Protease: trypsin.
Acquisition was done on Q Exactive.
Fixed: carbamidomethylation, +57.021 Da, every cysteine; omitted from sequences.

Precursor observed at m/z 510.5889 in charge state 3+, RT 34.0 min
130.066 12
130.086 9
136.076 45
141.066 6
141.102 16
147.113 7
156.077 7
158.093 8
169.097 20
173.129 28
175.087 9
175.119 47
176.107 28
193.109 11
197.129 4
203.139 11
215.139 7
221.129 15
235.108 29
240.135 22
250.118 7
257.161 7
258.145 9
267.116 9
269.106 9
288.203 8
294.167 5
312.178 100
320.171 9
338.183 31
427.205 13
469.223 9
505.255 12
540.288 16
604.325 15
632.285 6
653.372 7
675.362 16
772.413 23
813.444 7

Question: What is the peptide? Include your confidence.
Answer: SLHMYASSLLDHR [0.99]

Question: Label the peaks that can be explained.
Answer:
136.076,imm. Y
158.093,y_1-NH3
173.129,a_2
175.119,y_1
235.108,int YA
269.106,int HM
294.167,y_2-H2O
312.178,y_2
320.171,b_3-H2O
338.183,b_3
427.205,y_3
469.223,b_4
540.288,y_4
632.285,b_5
653.372,y_5